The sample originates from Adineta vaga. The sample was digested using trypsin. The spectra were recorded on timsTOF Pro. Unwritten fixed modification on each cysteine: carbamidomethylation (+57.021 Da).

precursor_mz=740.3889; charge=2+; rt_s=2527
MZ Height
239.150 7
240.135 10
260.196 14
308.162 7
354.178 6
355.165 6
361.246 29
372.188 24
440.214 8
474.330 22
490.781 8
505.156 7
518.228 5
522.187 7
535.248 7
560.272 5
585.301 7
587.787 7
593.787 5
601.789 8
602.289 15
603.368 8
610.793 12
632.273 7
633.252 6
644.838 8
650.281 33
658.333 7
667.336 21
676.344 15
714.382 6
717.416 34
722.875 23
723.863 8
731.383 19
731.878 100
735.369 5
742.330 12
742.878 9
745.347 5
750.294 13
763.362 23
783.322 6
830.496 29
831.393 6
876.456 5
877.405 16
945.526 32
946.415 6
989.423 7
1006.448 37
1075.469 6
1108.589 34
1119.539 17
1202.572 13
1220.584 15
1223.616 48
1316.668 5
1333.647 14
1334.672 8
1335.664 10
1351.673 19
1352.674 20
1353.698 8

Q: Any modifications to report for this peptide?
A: No, none.

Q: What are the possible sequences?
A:
#1 KQDYDINELTIK (99%)

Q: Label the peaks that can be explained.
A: 239.15 [b2-H2O], 240.14 [b2-NH3], 260.20 [y2], 354.18 [b3-H2O], 355.17 [b3-NH3], 361.25 [y3], 372.19 [b3], 474.33 [y4], 518.23 [b4-NH3], 522.19 [int(QDYD)], 535.25 [b4], 560.27 [b9++], 601.79 [b10-H2O++], 602.29 [b10-NH3++], 603.37 [y5], 610.79 [b10++], 632.27 [b5-H2O], 633.25 [b5-NH3], 650.28 [b5], 658.33 [b11-H2O++], 667.34 [b11++], 676.34 [y11++], 717.42 [y6], 731.38 [precursor-H2O++], 731.88 [precursor-NH3++], 735.37 [a6], 745.35 [b6-H2O], 763.36 [b6], 830.50 [y7], 877.41 [b7], 945.53 [y8], 989.42 [b8-NH3], 1006.45 [b8], 1108.59 [y9], 1119.54 [b9], 1202.57 [b10-H2O], 1220.58 [b10], 1223.62 [y10], 1351.67 [y11], 1352.67 [y11 isotope]

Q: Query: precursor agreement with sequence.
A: m/z calculated: 740.3881. Resulting error: +1.1 ppm.

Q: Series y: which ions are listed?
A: y2, y3, y4, y5, y6, y7, y8, y9, y10 and y11.

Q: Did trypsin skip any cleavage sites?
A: 1 left uncut: after K1.

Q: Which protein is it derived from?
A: Troponin I (EDS130_LOCUS27885, A0A816EP16, Adineta ricciae), residues 121 to 132; it is shared, with other genes numbering 4.